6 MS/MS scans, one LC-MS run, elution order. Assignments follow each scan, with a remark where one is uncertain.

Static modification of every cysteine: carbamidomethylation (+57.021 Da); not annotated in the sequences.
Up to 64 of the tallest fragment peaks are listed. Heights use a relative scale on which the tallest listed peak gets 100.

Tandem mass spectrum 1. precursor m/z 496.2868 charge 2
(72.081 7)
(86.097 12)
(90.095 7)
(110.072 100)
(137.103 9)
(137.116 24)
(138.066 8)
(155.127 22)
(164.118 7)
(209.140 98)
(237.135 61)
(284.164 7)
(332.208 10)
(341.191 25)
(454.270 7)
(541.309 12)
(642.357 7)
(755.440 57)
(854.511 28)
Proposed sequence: not identified
Neutral mass: 990.559 Da

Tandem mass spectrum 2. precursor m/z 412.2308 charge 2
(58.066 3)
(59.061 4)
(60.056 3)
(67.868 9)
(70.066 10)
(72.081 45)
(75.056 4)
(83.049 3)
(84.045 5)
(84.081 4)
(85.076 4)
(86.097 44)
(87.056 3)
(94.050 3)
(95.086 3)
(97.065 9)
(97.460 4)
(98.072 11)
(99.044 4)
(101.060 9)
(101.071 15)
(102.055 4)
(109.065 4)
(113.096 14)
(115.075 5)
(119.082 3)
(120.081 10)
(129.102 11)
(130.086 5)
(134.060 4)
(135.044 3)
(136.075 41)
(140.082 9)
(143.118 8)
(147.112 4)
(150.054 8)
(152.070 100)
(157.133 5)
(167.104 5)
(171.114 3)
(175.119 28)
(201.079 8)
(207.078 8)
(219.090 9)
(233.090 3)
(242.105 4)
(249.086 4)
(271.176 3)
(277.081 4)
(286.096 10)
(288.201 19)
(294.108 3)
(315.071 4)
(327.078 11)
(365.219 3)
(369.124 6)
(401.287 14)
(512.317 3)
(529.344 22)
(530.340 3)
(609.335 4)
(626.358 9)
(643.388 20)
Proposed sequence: unknown
Neutral mass: 822.447 Da

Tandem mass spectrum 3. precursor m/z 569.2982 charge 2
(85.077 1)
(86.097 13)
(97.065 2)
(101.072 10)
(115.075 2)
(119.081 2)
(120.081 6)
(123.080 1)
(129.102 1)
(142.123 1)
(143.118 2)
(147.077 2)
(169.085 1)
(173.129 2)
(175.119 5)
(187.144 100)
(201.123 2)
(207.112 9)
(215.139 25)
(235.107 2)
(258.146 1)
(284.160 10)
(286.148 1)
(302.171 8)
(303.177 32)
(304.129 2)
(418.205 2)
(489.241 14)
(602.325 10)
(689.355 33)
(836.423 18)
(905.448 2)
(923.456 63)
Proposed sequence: not identified
Neutral mass: 1136.582 Da

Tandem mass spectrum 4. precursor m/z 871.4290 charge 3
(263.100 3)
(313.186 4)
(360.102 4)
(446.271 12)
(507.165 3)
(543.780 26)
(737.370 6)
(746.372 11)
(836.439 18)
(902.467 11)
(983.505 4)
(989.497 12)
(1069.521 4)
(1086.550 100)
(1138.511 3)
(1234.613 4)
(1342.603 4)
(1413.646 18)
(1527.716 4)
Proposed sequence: none found
Neutral mass: 2611.265 Da

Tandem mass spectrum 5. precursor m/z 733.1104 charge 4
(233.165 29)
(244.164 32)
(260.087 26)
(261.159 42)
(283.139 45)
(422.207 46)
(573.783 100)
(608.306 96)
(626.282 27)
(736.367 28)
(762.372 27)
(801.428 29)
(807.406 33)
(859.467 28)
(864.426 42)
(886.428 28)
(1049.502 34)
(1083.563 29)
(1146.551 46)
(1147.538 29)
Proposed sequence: none found
Neutral mass: 2928.412 Da

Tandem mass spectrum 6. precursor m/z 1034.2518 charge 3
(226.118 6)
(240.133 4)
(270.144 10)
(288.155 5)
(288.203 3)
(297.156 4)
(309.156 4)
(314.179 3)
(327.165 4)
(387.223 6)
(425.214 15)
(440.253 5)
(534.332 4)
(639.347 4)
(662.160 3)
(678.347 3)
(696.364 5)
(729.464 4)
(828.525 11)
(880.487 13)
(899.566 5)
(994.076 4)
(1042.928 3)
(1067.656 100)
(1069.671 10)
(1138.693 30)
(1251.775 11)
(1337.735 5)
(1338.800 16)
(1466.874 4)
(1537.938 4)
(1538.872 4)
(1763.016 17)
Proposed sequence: no peptide assigned
Neutral mass: 3099.734 Da

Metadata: The origin of the sample is Chlamydomonas reinhardtii. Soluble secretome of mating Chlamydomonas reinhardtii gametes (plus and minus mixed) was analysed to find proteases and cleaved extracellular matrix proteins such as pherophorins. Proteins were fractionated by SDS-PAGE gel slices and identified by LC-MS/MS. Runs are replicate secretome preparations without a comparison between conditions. The sample: material: soluble secretome of mating gametes; extract: SDS-PAGE gel slice, tryptic digest. Proteolytic enzyme: trypsin. The peptides were measured on Orbitrap Fusion.